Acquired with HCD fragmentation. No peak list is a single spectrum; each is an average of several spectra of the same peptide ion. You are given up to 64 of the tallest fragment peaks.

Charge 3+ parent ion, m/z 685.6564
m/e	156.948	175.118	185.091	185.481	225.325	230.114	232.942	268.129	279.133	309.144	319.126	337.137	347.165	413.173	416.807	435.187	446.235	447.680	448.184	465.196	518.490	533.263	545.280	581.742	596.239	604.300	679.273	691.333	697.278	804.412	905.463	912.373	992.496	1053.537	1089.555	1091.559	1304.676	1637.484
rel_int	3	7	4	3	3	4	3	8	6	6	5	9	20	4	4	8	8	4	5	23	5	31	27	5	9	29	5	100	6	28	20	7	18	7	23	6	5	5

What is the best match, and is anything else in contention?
{"D(hex)IQMTQSPSTLSASVGDR": "very strong"}

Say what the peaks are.
  691.33 y7
  533.26 y5
  604.30 y6
  804.41 y8
  545.28 y11^2
  1089.56 y11
  347.17 y3
  905.46 y9
  992.50 y10
  446.24 y4
  175.12 y1
  448.18 internal MTQS
  230.11 internal TQ
  185.09 internal SP

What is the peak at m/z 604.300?
m/z 604.300 is assigned as y6, that is, the last 6 residues (ASVGDR), charge 1+.